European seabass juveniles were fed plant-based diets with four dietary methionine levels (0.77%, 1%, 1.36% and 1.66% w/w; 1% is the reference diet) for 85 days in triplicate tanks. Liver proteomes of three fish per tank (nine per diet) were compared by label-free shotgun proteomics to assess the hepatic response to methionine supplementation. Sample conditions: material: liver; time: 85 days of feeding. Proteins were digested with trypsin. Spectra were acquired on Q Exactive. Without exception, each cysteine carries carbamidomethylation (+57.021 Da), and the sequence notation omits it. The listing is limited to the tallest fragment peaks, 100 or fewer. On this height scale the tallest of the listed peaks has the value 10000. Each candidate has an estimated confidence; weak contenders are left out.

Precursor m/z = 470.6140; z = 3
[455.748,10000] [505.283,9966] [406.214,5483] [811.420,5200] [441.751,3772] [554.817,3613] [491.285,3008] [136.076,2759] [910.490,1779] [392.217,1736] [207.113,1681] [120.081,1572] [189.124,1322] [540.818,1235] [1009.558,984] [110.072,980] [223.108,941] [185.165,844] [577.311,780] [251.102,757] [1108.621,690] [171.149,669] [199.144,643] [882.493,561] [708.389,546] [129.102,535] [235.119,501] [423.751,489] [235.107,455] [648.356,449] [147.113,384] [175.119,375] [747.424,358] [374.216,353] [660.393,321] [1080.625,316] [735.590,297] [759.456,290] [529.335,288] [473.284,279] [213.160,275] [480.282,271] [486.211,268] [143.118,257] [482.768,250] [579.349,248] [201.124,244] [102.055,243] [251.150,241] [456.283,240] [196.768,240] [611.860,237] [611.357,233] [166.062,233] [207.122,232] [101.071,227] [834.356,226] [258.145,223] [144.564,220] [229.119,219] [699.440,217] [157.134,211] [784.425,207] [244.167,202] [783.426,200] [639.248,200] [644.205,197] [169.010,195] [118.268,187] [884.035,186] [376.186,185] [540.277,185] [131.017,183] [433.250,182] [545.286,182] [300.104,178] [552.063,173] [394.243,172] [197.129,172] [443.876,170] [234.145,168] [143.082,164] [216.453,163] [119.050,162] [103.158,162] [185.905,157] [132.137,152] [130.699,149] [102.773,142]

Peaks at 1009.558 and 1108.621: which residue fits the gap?
Peak-to-peak difference 99.063; matches valine (V), residue mass 99.068.

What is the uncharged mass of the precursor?
1408.820 Da, i.e. (m/z − 1.00728) × 3.

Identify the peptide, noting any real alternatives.
1. YSGLRPHVVVLVA: very high

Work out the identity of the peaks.
H immonium = 110.072; Y immonium = 136.076; internal VV-CO = 171.149; internal VL-CO = 185.165; y2 = 189.124; internal VV = 199.144; internal PH-CO = 207.122; internal VL = 213.160; a2 = 223.108; internal PH = 235.119; b2 = 251.102; internal SGL = 258.145; b7 2+ = 406.214; b8 2+ = 455.748; b9 2+ = 505.283; b10 2+ = 554.817; b5 = 577.311; b11 2+ = 611.357; b11 2+ isotope = 611.860; a7 = 783.426; b7 = 811.420; a8 = 882.493; b8 = 910.490; b9 = 1009.558; a10 = 1080.625; b10 = 1108.621

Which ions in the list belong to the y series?
y2.

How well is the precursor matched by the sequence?
m/z (calc) = 470.6136; error = +0.8 ppm.